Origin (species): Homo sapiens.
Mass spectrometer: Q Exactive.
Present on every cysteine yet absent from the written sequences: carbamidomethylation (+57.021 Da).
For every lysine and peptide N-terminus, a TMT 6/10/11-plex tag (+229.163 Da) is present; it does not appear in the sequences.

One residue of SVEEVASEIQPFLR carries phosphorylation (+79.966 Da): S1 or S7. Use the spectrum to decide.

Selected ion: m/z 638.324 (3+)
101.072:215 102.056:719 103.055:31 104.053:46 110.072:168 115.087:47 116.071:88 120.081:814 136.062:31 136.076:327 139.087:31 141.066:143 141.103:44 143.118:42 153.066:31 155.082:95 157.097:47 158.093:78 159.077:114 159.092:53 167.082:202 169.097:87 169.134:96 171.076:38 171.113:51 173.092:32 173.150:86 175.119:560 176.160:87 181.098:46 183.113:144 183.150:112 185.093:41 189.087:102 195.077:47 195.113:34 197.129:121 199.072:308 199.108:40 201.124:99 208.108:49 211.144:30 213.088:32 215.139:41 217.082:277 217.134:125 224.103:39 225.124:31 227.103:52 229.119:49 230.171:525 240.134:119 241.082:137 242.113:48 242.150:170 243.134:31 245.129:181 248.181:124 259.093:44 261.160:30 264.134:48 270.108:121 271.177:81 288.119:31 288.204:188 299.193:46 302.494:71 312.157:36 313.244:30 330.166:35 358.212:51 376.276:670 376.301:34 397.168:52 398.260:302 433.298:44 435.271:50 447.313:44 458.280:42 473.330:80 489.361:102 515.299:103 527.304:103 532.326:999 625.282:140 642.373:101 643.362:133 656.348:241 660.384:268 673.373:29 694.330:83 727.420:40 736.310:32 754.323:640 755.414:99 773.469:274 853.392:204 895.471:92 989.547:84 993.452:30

The site is S1, that is, S[Phospho]VEEVASEIQPFLR. The signal assigned to b3 at 625.282, b4 at 754.323 and b5 at 853.392 is compatible with S1 and not with S7.

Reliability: secure, 99%
Peak identities: imm Q = 101.072, imm E = 102.056, imm F = 120.081, AS-H2O internal = 141.066, VA-CO internal = 143.118, y1-NH3 = 158.093, AS internal = 159.077, VA internal = 171.113, y1 = 175.119, SE-CO internal = 189.087, SE-H2O internal = 199.072, VE-CO internal = 201.124, EI-CO internal = 215.139, SE internal = 217.082, PF-CO internal = 217.134, EI-H2O internal = 225.124, VE internal = 229.119, tag ion = 230.171, EE-H2O internal = 241.082, IQ internal = 242.150, EI internal = 243.134, PF internal = 245.129, EE internal = 259.093, FL internal = 261.160, ASE-H2O internal = 270.108, y2-NH3 = 271.177, ASE internal = 288.119, y2 = 288.204, SEI-H2O internal = 312.157, SEI internal = 330.166, PFL internal = 358.212, b1 = 397.168, b2-H3PO4 = 398.260, y3 = 435.271, y4-NH3 = 515.299, b3-H3PO4 = 527.304, y4 = 532.326, b3 = 625.282, y5-NH3 = 643.362, b4-H3PO4 = 656.348, y5 = 660.384, b4-H2O = 736.310, b4 = 754.323, b5-H3PO4 = 755.414, y6 = 773.469, b5 = 853.392, y8 = 989.547, b7-H2O = 993.452